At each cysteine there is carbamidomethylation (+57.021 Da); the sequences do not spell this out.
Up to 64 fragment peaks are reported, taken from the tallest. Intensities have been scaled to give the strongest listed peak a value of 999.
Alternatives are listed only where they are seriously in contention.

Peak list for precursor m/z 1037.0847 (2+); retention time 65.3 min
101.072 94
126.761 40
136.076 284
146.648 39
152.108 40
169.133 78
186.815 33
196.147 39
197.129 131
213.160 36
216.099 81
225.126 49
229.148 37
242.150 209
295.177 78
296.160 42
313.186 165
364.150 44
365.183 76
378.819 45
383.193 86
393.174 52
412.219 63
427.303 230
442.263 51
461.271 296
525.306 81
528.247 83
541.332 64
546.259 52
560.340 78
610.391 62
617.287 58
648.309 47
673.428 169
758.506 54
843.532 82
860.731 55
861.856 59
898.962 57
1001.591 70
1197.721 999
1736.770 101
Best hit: QLASYAELPVSAGLLVSQVK (0.90)
Formula: C94H157N23O29 | Error: +1.5 ppm | Share of listed intensity explained: 74% | Protein: Trypsin domain/PDZ (htrA-1, S5ZVP4) | Protein positions: 311-330 | Measured neutral mass: 2072.155 Da
Annotation: y4 = 461.271 | y5 +V = 560.340 | y6 +L = 673.428 | y8 +GL = 843.532 | y10 +SA = 1001.591 | y12 +PV = 1197.721 | b2 +QL = 242.150 | b3 +A = 313.186 | b2-NH3 = 225.126 | b3-H2O = 295.177 | b3-NH3 = 296.160 | b4-NH3 = 383.193 | b5-NH3 = 546.259 | b6-NH3 = 617.287 | a1 = 101.072 | int(PV-CO) = 169.133 | int(PV) = 197.129 | int(LV) = 213.160 | int(SQ) = 216.099 | int(YAE) = 364.150 | int(ASYA) = 393.174 | int(PVSAG) = 412.219 | int(PVSAGL) = 525.306 | Imm-Y = 136.076

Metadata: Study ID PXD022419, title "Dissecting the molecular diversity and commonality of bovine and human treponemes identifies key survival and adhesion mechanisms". The proteins had been digested by trypsin. Acquisition was done on Q Exactive.